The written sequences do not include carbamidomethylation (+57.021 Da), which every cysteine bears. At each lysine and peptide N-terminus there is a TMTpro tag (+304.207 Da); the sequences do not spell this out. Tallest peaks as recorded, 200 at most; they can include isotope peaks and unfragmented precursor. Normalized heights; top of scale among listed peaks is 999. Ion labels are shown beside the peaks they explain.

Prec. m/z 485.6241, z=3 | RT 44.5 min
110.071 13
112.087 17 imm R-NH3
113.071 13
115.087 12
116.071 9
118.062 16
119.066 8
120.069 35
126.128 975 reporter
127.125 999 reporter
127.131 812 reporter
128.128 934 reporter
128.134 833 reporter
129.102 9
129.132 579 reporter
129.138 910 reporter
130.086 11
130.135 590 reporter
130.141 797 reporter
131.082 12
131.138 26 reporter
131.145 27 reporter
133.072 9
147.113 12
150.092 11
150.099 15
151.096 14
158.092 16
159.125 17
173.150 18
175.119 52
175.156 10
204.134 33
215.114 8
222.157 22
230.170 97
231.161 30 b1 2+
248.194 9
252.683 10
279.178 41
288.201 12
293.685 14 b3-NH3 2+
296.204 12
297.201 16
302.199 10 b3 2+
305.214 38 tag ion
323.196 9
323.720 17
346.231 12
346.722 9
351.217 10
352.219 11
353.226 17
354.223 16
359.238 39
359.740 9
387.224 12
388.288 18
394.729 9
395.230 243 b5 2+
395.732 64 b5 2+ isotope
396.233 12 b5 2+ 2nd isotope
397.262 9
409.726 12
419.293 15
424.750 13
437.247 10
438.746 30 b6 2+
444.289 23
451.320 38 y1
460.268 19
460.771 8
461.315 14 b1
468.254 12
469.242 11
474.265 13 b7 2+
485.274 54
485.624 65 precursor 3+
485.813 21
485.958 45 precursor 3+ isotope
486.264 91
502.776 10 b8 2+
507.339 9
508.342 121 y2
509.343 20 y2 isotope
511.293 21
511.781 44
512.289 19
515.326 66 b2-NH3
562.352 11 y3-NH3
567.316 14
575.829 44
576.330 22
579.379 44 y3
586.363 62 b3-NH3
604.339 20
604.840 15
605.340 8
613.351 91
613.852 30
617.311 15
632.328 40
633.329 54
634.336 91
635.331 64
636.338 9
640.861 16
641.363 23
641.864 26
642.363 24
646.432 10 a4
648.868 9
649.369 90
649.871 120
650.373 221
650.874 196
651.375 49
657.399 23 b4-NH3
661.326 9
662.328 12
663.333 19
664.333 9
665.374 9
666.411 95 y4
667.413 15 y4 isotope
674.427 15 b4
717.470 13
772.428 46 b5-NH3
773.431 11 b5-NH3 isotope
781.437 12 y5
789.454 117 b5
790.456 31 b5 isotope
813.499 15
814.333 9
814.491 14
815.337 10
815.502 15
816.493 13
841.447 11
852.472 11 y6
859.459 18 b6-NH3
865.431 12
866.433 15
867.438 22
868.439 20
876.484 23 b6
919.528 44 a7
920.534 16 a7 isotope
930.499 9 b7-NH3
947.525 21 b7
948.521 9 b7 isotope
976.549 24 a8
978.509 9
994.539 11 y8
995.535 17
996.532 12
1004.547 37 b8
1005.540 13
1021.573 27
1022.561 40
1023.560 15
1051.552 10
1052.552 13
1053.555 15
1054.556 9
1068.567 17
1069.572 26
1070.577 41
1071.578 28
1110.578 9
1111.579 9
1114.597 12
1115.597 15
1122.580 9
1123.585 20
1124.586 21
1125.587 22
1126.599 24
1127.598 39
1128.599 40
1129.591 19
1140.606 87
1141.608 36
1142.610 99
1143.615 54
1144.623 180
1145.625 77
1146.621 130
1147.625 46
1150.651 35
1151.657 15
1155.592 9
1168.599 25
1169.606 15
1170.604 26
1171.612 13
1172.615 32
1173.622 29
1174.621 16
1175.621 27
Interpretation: RAAADSAGK
Reliability: 99%
Formula: C49[13C]14H109N15[15N]4O19; Calculated monoisotopic mass: 1453.8498 Da; Share of listed intensity explained: 69%; Bond coverage: 7 of 8; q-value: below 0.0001; Protein: Ankyrin-2 (ANK2, Q01484); Precursor neutral mass: 1453.850 Da; Stretches of unproven order: none

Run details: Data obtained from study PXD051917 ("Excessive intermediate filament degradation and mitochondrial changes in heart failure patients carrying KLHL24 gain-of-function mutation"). Sample from Homo sapiens. Cleavage enzyme: trypsin. Instrument and fragmentation method: Orbitrap Exploris 480, HCD.